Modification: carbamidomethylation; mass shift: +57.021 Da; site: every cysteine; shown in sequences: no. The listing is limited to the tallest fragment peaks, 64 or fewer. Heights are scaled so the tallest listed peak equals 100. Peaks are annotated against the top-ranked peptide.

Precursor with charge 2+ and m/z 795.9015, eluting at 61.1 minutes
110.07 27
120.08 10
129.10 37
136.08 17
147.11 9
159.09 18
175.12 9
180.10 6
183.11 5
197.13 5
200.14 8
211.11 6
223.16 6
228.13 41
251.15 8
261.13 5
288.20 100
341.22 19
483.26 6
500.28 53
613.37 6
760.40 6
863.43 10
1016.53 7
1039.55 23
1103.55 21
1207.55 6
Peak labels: 288.20 y2; 500.28 y4; 228.13 b2; 1103.55 y9; 341.22 b3; 175.12 y1; 200.14 a2; 1016.53 y8; 211.11 b2-NH3; 483.26 y4-NH3; 760.40 y6; 613.37 y5; 261.13 internal LM(+15.99)
Best match: LNLM(+15.99)SQQM(+15.99)IPDLR
Assignment confidence: very high, 99%
Lower-ranked matches: nothing close
Mods: oxidation on M4 and oxidation on M8; Precursor mass error: -1.3 ppm; Cleavages seen: 9 of 12; Organism: Dreissena polymorpha; Order taken from the database: L1-N2, P10-D11

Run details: The material is from Dreissena polymorpha. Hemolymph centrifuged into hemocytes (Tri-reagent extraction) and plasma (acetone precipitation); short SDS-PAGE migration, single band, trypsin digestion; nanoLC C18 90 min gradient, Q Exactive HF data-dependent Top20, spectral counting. Protease: trypsin. For these measurements the instrument was Q Exactive HF.